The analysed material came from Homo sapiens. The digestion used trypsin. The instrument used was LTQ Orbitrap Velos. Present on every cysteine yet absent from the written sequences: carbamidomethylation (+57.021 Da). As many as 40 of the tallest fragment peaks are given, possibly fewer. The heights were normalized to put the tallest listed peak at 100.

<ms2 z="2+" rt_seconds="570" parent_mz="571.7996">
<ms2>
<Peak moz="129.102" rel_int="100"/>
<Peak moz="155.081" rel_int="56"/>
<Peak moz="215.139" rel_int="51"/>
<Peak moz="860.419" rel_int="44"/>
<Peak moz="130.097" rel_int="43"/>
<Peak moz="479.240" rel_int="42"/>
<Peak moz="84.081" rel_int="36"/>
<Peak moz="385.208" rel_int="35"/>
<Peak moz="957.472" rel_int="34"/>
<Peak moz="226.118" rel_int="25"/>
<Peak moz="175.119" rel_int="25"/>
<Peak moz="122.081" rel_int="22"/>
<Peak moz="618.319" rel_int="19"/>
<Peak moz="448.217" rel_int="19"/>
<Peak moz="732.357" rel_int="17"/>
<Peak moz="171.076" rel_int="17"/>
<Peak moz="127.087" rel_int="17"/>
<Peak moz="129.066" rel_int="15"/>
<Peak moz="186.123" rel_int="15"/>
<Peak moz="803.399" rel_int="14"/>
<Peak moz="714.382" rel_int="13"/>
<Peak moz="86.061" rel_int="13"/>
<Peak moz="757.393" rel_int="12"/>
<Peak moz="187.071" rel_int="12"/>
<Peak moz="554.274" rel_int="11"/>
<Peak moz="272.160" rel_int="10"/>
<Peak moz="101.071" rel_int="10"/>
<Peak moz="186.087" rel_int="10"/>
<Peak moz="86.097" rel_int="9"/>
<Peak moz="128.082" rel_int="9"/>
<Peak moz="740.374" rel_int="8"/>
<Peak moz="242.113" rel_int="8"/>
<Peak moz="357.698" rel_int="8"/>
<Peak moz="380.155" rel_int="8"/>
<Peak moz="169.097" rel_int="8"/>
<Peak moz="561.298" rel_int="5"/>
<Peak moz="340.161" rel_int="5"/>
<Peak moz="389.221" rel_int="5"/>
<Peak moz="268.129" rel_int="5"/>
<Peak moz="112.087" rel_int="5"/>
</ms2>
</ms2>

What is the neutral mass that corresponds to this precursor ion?
Take the m/z, subtract 1.00728, multiply what remains by 2, and you get 1141.585 Da.

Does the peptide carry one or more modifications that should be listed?
No reportable modification.

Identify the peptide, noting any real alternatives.
GKPGANGLSGER - very high

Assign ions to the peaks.
175.119 is y1, 448.217 is y4, 561.298 is y5, 618.319 is y6, 732.357 is y7, 803.399 is y8, 860.419 is y9, 957.472 is y10, 479.240 is y10++, 186.123 is b2, 169.097 is b2-NH3, 226.118 is internal-PGA, 340.161 is internal-PGAN, 84.081 is immonium K-NH3, 86.097 is immonium L/I, 112.087 is immonium R-NH3

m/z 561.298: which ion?
The peak at m/z 561.298 is the ion y5, which here means the last 5 residues (LSGER), charge 1+.

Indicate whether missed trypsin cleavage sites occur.
No site was missed.

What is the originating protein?
Collagen alpha-1(III) chain (COL3A1, P02461), residues 981 to 992.

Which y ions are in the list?
y1, y4, y5, y6, y7, y8, y9 and y10.